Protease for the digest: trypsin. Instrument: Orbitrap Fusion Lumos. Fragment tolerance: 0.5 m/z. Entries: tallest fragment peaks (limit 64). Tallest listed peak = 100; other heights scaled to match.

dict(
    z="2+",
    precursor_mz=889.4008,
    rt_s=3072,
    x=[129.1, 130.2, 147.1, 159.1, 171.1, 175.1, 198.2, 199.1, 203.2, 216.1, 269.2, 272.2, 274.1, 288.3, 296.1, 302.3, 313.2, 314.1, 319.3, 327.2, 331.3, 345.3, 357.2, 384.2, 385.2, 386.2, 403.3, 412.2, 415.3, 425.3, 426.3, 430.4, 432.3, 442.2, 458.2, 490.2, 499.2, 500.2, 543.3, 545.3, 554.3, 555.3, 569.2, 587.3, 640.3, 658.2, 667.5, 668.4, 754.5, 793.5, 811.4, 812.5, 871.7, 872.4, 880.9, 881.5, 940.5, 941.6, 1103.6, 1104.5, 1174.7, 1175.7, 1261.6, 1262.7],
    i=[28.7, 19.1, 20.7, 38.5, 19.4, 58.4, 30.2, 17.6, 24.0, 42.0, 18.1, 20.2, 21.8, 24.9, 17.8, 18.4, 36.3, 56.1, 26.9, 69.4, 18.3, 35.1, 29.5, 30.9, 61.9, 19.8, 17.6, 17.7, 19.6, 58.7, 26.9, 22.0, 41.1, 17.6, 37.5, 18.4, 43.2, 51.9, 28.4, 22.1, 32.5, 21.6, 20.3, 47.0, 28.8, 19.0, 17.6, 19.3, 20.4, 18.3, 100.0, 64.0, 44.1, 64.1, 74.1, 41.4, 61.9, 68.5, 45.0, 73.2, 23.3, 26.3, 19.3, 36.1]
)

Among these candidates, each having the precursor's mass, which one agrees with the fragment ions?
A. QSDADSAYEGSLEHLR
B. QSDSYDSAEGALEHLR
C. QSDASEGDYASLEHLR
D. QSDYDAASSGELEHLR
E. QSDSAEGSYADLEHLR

Choose A, QSDADSAYEGSLEHLR. b and y ions with a match: 14 for A, 7 for B, 9 for C, 8 for D and 8 for E.

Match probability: 99%
Fragment matches: 175.1 -> y1, 198.2 -> b2-H2O, 216.1 -> b2, 288.3 -> y2, 313.2 -> b3-H2O, 314.1 -> b3-NH3, 331.3 -> b3, 384.2 -> b4-H2O, 385.2 -> b4-NH3, 386.2 -> b4-NH3 M+1, 425.3 -> y3, 499.2 -> b5-H2O, 500.2 -> b5-NH3, 543.3 -> y9-H2O++, 554.3 -> y4, 658.2 -> b7-NH3, 667.5 -> y5, 754.5 -> y6, 793.5 -> y7-H2O or b15-H2O++, 811.4 -> y7, 812.5 -> y7 M+1, 940.5 -> y8, 1103.6 -> y9, 1174.7 -> y10, 1261.6 -> y11